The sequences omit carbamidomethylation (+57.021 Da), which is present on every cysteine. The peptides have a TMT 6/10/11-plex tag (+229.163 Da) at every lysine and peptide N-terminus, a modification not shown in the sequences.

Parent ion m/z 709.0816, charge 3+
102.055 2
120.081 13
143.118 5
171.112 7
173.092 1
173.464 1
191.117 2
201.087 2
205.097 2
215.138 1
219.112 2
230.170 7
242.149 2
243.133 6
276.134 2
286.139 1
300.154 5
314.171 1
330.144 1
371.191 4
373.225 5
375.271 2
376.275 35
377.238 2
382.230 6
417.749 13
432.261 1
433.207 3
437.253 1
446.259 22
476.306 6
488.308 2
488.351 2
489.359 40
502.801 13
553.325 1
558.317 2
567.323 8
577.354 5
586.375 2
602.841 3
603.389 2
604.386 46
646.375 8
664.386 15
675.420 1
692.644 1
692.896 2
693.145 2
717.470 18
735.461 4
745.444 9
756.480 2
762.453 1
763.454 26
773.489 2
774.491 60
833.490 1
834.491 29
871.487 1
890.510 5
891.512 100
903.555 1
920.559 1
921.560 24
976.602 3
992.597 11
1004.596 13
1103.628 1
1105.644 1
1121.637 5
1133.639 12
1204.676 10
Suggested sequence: FVTSVAGLEAFGLDLK (0.99)
Modifications: only the fixed ones
Molecular formula: C94[13C]8H163N19[15N]2O27
Calculated monoisotopic mass: 2124.2236 Da
Mass error: -0.3 ppm
Matched intensity: 85%
Cleavages seen: 15 of 15
Protein match: Translation machinery-associated protein 22 (CTHT_0003250, G0RZK2)
Neutral mass: 2124.223 Da
What each peak is:
mz,ion
891.512,b7
774.491,y5
604.386,y3
489.359,y2
376.275,y1
834.491,b6
763.454,b5
921.560,y6
717.470,y4
664.386,b4
1004.596,b8
120.081,imm. F
1133.639,b9
992.597,y7
1204.676,b10
745.444,b5-H2O
646.375,y10++
230.170,intact tag
171.112,internal-VA
476.306,b2
243.133,internal-LE
143.118,internal-VA-CO
577.354,b3
1121.637,y8
300.154,internal-GLE
371.191,internal-AGLE
735.461,a5
433.207,internal-FGLD
976.602,a8
276.134,internal-AFG
377.238,b1
191.117,internal-AF-CO
756.480,y5-H2O
201.087,internal-EA
219.112,internal-AF
205.097,internal-FG
242.149,internal-AGL
102.055,imm. E
586.375,y3-H2O
286.139,internal-GLD
173.092,internal-EA-CO
903.555,y6-H2O
215.138,internal-LE-CO
314.171,internal-LEA
1105.644,a9
1103.628,y8-H2O

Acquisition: Derived from Thermochaetoides thermophila. Conditions of this sample: strain: CGMCC 3.17990; material: mycelium; medium: CCM medium; time: 3 days growth; temperature: 30, 50 and 55 °C mixed in one TMT set; fraction: 17. Proteins were cut into peptides with trypsin. The mass spectrometer used was Q Exactive Plus, with HCD as the fragmentation method.